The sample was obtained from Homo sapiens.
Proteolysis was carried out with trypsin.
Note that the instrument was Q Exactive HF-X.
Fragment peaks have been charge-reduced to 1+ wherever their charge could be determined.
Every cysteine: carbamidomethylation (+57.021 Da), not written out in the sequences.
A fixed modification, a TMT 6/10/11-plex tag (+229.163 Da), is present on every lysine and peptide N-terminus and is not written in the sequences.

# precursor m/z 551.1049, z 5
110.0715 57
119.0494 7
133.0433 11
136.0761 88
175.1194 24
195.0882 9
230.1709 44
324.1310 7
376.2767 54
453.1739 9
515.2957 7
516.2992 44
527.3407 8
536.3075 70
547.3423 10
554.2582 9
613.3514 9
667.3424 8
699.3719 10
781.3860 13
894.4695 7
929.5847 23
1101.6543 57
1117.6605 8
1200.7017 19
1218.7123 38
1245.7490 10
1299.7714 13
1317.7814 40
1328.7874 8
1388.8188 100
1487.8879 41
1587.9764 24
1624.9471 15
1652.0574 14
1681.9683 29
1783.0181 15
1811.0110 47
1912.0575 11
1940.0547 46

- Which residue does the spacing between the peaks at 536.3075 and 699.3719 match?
  Observed difference: 163.0644. Matching residue: tyrosine (Y). Residue mass: 163.0633.

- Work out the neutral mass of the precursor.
  2750.488 Da, obtained as 5 × (m/z − 1.00728).

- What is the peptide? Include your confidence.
    KNLDSTTVAVHGEEIYCK (firm, 99%)

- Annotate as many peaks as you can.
  1388.8188  b9
136.0761  immonium Y
536.3075  y2
110.0715  immonium H
376.2767  y1
1811.0110  b13
1940.0547  b14
230.1709  whole tag
1487.8879  b10
1317.7814  b8
1218.7123  b7
1681.9683  b12
929.5847  b4
1200.7017  b7-H2O
1624.9471  b11
1783.0181  a13
1299.7714  b8-H2O
133.0433  immonium C(cam)
1912.0575  a14
699.3719  y3
195.0882  int(HG)
453.1739  int(HGEE)
1117.6605  b6
324.1310  int(HGE)

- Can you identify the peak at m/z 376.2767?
  m/z 376.2767 is due to y1, that is, the last residue (K), charge 1+.

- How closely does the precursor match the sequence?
  From the calculated m/z, 551.1049, an error of 0.0 ppm follows.

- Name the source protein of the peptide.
  Cysteine and glycine-rich protein 1 (CSRP1, P21291), residues 42 to 59.

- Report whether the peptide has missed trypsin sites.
  After K1; 1 in total.